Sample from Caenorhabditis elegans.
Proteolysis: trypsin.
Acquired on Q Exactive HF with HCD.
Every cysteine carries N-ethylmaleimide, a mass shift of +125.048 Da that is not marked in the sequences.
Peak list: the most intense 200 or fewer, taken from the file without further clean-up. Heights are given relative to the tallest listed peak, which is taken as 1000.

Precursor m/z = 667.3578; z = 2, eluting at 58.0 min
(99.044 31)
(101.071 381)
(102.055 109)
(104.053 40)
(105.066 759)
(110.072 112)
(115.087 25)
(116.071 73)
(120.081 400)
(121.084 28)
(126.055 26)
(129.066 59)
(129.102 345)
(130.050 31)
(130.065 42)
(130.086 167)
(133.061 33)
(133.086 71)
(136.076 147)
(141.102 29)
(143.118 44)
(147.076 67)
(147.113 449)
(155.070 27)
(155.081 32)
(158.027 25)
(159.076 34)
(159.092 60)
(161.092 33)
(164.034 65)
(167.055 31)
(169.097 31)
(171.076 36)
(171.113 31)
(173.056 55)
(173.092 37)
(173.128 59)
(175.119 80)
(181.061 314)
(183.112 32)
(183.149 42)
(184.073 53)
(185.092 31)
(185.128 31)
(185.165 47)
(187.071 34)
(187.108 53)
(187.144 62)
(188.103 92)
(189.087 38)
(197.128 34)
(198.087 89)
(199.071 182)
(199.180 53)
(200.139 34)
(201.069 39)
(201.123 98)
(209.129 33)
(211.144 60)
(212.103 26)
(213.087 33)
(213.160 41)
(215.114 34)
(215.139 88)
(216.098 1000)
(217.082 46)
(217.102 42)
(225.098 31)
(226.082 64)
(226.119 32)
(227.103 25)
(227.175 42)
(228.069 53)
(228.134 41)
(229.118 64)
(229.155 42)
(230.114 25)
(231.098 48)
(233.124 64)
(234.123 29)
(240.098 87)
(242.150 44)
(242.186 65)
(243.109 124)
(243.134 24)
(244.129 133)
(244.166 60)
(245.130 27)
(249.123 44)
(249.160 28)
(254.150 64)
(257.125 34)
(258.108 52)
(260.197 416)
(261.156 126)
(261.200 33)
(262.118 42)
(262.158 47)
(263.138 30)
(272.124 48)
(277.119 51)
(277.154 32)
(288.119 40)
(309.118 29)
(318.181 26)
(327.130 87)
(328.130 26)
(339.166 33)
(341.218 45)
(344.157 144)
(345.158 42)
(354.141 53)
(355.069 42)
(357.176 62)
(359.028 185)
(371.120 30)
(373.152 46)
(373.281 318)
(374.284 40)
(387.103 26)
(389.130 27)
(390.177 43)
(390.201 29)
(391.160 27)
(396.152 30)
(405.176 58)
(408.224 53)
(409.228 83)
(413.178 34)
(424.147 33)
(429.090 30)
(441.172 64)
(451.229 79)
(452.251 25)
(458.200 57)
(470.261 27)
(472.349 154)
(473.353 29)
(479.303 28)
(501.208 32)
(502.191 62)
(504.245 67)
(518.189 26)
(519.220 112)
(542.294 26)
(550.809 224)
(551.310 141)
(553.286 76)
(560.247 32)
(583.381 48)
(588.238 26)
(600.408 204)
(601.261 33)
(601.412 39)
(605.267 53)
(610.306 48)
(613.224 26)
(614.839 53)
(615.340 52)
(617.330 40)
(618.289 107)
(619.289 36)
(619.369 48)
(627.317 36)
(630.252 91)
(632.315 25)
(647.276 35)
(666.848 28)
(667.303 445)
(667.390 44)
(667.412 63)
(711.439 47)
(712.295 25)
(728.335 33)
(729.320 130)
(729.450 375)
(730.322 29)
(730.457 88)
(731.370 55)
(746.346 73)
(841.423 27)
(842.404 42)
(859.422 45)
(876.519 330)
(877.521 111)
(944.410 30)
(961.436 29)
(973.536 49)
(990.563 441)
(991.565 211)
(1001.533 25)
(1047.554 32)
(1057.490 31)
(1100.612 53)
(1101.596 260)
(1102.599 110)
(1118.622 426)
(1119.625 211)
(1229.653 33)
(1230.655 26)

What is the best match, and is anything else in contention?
{"SQQNFEQVILK": "firm, 99%"}

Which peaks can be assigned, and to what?
216.098 b2, 147.113 y1, 990.563 y8, 1118.622 y9, 260.197 y2, 120.081 imm. F, 101.071 imm. Q, 729.450 y6, 129.102 y1-H2O, 876.519 y7, 373.281 y3, 1101.596 y9-NH3, 550.809 y9-H2O^2+, 991.565 y8 M+1, 1119.625 y9 M+1, 600.408 y5, 199.071 b2-NH3, 130.086 y1-NH3, 472.349 y4, 344.157 b3, 551.310 y9-H2O^2+ M+1, 243.109 int. QN, 519.220 int. QNFE, 877.521 y7 M+1, 1102.599 y9-NH3 M+1, 102.055 imm. E, 188.103 a2, 198.087 b2-H2O, 730.457 y6 M+1, 240.098 int. EQ-H2O, 327.130 b3-NH3, 504.245 int. FEQV, 242.186 y2-H2O, 441.172 b4-NH3, 357.176 int. EQV, 405.176 int. FEQ, 458.200 b4, 199.180 int. IL-CO, 1100.612 y9-H2O, 605.267 b5, 614.839 y10-H2O^2+, 615.340 y10-H2O^2+ M+1, 258.108 int. EQ, 277.119 int. FE, 973.536 y8-NH3, 583.381 y5-NH3, 185.165 int. VI-CO, 711.439 y6-H2O, 373.152 int. NFE-H2O, 341.218 int. QVI, 249.123 int. FE-CO, 390.177 int. QNF, 227.175 int. IL, 262.118 int. NF, 345.158 b3 M+1, 217.102 b2 M+1, 213.160 int. VI, 228.134 int. QV, 374.284 y3 M+1, 601.412 y5 M+1, 257.125 int. QQ, 200.139 int. QV-CO, 215.114 int. QN-CO, 1229.653 y10-NH3, 261.200 y2 M+1, 339.166 int. EQV-H2O, 1057.490 b9-NH3, 944.410 b8-NH3, 961.436 b8, 234.123 int. NF-CO, 473.353 y4 M+1, 121.084 imm. F M+1, 470.261 int. EQVI, 391.160 int. NFE, 1230.655 y10-NH3 M+1, 328.130 b3-NH3 M+1, 588.238 b5-NH3, 230.114 int. EQ-CO

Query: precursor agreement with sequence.
Theoretical m/z = 667.3592, thus error = -2.0 ppm.

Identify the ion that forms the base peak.
The peak at m/z 216.098 is assigned to b2, which represents the first 2 residues (SQ), charge 1+.

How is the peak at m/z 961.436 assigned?
m/z 961.436 corresponds to b8, i.e. the first 8 residues (SQQNFEQV), charge 1+.